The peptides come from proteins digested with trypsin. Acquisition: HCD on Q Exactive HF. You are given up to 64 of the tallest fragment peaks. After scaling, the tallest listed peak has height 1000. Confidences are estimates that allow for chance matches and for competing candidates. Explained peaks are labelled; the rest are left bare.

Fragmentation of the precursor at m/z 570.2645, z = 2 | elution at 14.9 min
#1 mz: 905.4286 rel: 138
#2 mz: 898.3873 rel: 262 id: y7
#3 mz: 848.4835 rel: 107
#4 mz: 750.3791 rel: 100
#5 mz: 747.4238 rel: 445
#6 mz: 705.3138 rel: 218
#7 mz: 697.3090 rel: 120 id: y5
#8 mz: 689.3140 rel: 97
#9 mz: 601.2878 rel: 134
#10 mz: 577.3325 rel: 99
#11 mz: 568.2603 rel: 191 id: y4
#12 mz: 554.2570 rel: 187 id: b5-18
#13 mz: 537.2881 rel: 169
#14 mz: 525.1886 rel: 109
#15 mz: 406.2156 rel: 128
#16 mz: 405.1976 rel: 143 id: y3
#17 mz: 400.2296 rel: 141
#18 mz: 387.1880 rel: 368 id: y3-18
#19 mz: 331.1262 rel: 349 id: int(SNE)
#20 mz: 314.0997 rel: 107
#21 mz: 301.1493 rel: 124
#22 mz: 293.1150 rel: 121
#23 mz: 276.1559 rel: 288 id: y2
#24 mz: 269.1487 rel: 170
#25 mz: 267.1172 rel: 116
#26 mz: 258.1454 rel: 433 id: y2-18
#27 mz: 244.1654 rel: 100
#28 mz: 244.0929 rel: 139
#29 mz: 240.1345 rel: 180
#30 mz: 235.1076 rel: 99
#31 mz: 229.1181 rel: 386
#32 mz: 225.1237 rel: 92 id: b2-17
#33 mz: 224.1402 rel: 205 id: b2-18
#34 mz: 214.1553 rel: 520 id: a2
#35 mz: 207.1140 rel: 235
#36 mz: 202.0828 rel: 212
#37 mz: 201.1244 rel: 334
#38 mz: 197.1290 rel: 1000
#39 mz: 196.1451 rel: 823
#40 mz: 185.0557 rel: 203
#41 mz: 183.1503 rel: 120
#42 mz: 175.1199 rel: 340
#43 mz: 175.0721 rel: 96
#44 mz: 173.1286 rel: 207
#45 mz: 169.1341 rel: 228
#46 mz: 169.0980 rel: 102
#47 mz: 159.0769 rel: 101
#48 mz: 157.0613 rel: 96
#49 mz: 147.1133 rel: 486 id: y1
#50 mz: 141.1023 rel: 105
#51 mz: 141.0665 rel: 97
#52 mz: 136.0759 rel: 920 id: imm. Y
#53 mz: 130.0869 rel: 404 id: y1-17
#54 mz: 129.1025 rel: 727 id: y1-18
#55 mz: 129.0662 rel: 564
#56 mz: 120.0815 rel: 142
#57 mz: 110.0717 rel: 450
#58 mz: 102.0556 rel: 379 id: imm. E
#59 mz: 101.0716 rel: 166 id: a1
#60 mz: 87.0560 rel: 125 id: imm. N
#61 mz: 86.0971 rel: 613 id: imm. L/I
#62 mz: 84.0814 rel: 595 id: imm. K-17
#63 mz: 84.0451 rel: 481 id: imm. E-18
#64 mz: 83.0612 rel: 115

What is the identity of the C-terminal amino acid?
That is lysine (K).

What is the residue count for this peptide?
Residues: 9.

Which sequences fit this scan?
QISNEYEEK
Chance of being right: 0.99

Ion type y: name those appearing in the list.
y1, y2, y3, y4, y5 and y7.

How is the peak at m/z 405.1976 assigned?
Peak at m/z 405.1976, assigned y3: the last 3 residues (EEK), charge 1+.

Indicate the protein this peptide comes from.
Coatomer subunit gamma (PF3D7_1145100, Q8IHR6), residues 662 to 670.